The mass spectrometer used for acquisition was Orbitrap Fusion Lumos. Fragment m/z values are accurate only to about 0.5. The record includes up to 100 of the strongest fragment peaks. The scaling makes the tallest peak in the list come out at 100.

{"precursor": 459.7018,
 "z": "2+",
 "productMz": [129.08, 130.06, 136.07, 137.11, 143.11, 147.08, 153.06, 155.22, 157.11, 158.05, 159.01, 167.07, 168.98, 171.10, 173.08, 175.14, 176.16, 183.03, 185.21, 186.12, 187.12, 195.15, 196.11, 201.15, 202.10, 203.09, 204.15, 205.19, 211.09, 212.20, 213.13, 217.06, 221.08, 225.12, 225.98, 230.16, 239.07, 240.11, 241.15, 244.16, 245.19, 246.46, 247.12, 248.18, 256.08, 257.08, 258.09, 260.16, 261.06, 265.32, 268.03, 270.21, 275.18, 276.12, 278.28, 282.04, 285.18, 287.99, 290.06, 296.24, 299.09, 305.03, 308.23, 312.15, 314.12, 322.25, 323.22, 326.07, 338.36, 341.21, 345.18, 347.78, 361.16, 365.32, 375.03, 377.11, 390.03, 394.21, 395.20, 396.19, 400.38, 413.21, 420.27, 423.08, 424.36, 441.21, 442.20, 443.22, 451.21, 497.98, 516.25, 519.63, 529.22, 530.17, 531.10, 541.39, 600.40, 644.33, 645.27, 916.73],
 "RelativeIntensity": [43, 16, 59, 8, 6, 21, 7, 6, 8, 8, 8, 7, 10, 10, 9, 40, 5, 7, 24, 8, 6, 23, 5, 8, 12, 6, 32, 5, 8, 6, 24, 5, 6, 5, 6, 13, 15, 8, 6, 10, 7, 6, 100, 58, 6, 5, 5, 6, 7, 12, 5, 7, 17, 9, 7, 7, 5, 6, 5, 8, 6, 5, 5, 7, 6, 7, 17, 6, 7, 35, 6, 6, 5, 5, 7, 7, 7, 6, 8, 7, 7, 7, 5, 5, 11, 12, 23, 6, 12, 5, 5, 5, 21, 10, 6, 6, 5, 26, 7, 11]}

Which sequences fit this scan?
[Ammonia-loss]-QYDSTHGK (confidence 0.99)

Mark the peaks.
{"247.12": "a2", "136.07": "Imm-Y", "129.08": "y1-H2O", "341.21": "y3", "204.15": "y2", "644.33": "y6", "442.20": "y4", "147.08": "y1", "529.22": "y5", "323.22": "y3-H2O", "275.18": "b2", "265.32": "y5(2+)", "530.17": "y5 isotope", "645.27": "y6 isotope", "443.22": "y4 isotope", "258.09": "b2-NH3"}

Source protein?
Glyceraldehyde-3-phosphate dehydrogenase (Gapdh, P16858), residues 46 to 53.

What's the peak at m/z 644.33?
m/z 644.33 is y6: the last 6 residues (DSTHGK), charge 1+.

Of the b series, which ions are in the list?
b2.